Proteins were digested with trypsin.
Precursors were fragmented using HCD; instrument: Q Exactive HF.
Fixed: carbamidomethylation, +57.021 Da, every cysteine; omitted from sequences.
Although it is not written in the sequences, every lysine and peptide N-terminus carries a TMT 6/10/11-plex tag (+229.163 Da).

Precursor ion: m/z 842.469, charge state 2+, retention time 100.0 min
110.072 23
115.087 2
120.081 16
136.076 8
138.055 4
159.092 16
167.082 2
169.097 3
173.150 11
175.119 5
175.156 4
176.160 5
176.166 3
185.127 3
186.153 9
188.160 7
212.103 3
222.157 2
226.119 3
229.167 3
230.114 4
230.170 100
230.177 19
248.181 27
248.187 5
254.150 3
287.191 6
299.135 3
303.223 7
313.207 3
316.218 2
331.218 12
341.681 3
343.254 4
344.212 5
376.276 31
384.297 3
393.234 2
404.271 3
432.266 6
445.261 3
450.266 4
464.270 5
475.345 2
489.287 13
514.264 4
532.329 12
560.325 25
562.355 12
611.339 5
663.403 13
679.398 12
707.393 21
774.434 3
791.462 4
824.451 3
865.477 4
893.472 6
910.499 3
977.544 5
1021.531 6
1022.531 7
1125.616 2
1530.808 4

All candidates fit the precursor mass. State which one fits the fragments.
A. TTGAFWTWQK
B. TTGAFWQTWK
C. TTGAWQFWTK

The answer is B, TTGAFWQTWK. Count the b and y ions that match: 9 for A, 12 for B and 7 for C.

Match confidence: confident, 99%
Peak assignments: 120.081 = immonium F; 159.092 = immonium W; 212.103 = internal-TGA-H2O; 230.114 = internal-TGA; 230.170 = tag ion; 303.223 = a1+; 331.218 = b1+; 376.276 = y1+; 404.271 = a2+; 432.266 = b2+; 489.287 = b3+; 532.329 = a4+; 560.325 = b4+; 562.355 = y2+; 663.403 = y3+; 679.398 = a5+; 707.393 = b5+; 774.434 = y4-NH3+; 791.462 = y4+; 865.477 = a6+; 893.472 = b6+; 977.544 = y5+; 1021.531 = b7+; 1022.531 = b7+ isotope